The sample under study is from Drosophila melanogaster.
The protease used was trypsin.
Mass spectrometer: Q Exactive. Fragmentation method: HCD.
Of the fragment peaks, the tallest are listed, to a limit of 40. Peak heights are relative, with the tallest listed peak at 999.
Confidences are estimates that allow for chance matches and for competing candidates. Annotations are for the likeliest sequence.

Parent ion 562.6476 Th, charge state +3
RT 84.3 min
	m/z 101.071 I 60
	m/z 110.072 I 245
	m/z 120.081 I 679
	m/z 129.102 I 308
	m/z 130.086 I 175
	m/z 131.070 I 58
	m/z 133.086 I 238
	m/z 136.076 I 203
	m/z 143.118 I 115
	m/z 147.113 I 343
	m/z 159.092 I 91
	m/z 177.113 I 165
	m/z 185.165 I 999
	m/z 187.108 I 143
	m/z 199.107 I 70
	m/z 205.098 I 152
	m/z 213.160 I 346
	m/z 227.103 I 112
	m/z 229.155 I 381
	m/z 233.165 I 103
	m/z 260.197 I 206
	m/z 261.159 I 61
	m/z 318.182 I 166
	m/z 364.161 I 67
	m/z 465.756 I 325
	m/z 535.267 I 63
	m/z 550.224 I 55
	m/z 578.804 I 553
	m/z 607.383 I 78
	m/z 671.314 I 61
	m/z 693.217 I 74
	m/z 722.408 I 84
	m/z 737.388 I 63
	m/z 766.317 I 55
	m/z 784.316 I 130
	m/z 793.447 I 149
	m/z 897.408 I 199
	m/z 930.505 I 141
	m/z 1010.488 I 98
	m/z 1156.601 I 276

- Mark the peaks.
    185.17 a2+
  120.08 immonium F
  578.80 y10++
  213.16 b2+
  147.11 y1+
  465.76 y8++
  129.10 y1-H2O+
  1156.60 y10+
  110.07 immonium H
  260.20 y2+
  130.09 y1-NH3+
  318.18 internal-LFG
  205.10 internal-FG
  793.45 y7+
  930.51 y8+
  227.10 internal-PE
  233.17 internal-LF-CO
  722.41 y6+
  607.38 y5+
  199.11 internal-PE-CO
  364.16 internal-PEH
  737.39 y13++
  261.16 internal-LF
  550.22 internal-PEHAD

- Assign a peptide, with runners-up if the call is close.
  VLFGIPEHADSFILK, 99%

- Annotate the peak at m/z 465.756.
  The ion observed at m/z 465.756 is y8++. It represents the last 8 residues (HADSFILK), charge 2+.

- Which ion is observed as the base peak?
  m/z 185.165 represents a2+, namely the first 2 residues (VL), charge 1+, minus CO.

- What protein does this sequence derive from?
  Glucosidase II subunit alpha (GCS2alpha, Q7KMM4), residues 235 to 249.